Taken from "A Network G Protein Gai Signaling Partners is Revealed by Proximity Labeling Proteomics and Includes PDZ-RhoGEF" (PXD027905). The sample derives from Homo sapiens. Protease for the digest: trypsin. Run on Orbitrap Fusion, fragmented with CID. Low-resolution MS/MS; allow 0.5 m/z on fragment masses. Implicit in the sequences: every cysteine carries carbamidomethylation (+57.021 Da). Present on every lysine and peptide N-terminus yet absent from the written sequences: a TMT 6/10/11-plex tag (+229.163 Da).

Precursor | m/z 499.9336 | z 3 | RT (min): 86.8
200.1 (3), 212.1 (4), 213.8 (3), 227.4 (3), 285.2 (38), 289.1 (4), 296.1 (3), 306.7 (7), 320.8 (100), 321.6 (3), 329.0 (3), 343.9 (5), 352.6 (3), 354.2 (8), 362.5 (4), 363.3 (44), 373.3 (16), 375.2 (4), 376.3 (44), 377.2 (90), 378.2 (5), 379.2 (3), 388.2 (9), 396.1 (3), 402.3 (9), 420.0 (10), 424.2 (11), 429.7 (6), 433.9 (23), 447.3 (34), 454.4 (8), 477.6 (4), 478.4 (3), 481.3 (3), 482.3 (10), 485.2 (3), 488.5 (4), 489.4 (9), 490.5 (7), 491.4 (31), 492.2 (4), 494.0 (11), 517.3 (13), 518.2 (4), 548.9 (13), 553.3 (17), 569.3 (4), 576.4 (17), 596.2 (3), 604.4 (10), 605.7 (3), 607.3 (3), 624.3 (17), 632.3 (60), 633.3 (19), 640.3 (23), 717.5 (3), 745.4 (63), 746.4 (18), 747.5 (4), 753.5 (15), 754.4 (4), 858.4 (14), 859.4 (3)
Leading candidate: SHDAIIDDLNR
Confidence: firm, 99%
Formula: C60[13C]4H105N18[15N]O22
Calculated mass: 1496.7786 Da
Backbone bonds with an ion: 8 of 10
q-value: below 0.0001
Protein: Uveal autoantigen with coiled-coil domains and ankyrin repeats (UACA, Q9BZF9)
Residues: 756-766
Peak identities:
- b4++, 320.8
- b5++, 377.2
- y6+, 745.4
- y5+, 632.3
- b3++, 285.2
- b7++, 491.4
- b4+, 640.3
- b6++, 433.9
- y5+ iso1, 633.3
- y6+ iso1, 746.4
- y6++, 373.3
- b5+, 753.5
- y7+, 858.4
- y4+, 517.3
- b8++, 548.9
- precursor-H2O+++, 494.0
- b7-H2O++, 482.3
- y3+, 402.3
- b2+, 454.4
- y7++, 429.7
- b3+, 569.3
- b5+ iso1, 754.4
- y2+, 289.1
- y4+ iso1, 518.2
- y7+ iso1, 859.4